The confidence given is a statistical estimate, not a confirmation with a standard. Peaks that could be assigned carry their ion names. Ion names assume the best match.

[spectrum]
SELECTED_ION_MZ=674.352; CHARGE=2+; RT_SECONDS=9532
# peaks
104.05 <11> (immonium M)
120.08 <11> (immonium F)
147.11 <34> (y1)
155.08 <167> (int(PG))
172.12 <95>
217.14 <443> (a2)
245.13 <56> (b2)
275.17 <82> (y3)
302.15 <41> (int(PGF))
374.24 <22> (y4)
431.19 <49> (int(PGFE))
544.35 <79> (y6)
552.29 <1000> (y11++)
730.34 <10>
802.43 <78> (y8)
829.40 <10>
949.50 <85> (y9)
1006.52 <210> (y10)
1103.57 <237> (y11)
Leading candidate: MIPGFEEGLVGAK (prob. 99%)
Modifications: none
Chemical formula: C61H98N14O18S
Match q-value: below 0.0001
Taxon: Pseudomonas putida
Precursor neutral mass: 1346.689 Da
Order not shown by the fragments: M1-I2, G8-L9, G11-A12

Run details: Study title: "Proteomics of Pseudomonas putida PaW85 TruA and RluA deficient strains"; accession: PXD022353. Sample organism: Pseudomonas putida KT2440. Sample details: strain: PaW85 (KT2440 isogenic); material: whole cells; genotype: rluA deletion; medium: M9 glucose + casamino acids; time: mid-log phase. The protein sample was treated with trypsin for digestion. MS instrument: LTQ Orbitrap XL.